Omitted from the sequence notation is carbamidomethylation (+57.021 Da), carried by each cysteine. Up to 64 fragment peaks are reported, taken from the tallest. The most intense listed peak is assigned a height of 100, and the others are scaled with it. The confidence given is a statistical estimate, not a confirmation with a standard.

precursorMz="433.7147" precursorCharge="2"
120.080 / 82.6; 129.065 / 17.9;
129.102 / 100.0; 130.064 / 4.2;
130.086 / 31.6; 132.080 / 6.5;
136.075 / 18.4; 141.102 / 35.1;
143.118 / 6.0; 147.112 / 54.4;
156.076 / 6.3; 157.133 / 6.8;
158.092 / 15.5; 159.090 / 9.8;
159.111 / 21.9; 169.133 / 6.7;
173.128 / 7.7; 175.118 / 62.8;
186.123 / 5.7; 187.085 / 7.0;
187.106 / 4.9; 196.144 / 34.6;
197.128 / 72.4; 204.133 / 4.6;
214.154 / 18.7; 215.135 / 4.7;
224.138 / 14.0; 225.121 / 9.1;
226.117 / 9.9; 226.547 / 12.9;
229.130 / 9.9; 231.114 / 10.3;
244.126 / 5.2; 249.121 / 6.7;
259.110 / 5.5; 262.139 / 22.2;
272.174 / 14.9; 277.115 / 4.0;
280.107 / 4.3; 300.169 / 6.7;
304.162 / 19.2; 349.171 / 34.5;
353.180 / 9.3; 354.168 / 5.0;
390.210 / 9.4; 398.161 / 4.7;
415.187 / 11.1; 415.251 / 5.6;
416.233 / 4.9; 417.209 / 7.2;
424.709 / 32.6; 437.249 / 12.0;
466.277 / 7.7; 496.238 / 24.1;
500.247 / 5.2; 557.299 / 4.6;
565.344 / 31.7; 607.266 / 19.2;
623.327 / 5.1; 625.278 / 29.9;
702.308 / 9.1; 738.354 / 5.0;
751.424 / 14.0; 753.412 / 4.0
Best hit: QIEFSDK, probability 99%
Modified residues: none
Mass error: -3.8 ppm
Explained intensity: 46%
Bonds covered: 5 of 6
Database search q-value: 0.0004
Source protein: Glycosyl transferase group 1 (Ferpe_1110, H9UCG9)
Residues: 148-154
Species: Fervidobacterium pennivorans
What each peak is:
120.080,Imm-F
129.102,y1-H2O
130.086,y1-NH3
147.112,y1
214.154,a2
224.138,b2-H2O
225.121,b2-NH3
244.126,y2-H2O
262.139,y2
349.171,y3
353.180,b3-H2O
354.168,b3-NH3
424.709,precursor-H2O++
496.238,y4
500.247,b4-H2O
607.266,y5-H2O
625.278,y5
702.308,b6-H2O

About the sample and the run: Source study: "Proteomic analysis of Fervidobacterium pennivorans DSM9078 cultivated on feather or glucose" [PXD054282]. The sample comes from Fervidobacterium pennivorans DSM 9078. Conditions of this sample: strain: DSM 9078; genome: CP003260. Digestion enzyme: trypsin. What were the spectra measured on? Orbitrap Exploris 480.